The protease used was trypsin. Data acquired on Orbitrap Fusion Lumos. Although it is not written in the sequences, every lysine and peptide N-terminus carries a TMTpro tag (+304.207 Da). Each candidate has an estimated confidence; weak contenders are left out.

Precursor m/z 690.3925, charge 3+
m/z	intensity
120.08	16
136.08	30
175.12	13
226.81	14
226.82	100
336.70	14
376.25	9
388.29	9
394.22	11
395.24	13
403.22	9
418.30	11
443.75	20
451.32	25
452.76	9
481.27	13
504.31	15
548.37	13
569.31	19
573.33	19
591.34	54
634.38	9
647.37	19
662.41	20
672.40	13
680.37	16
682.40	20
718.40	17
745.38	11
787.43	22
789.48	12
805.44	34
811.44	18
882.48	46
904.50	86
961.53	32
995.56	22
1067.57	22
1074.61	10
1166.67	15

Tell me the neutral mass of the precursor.
With 1.00728 as the proton mass, (m/z − 1.00728) × 3 = 2068.156 Da.

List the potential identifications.
LDGGASVGLLAELSGLHR
Confidence: 0.99
Next best: n/a

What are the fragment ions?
{"y1": 175.12, "b1": 418.30, "y5": 569.31, "b4": 647.37, "y6": 682.40, "b5": 718.40, "b6-H2O": 787.43, "b6": 805.44, "y7": 811.44, "y8": 882.48, "b7": 904.50, "b8": 961.53, "y9": 995.56, "b9": 1074.61}

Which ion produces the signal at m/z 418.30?
The ion at m/z 418.30 is b1, corresponding to the first residue (L), charge 1+.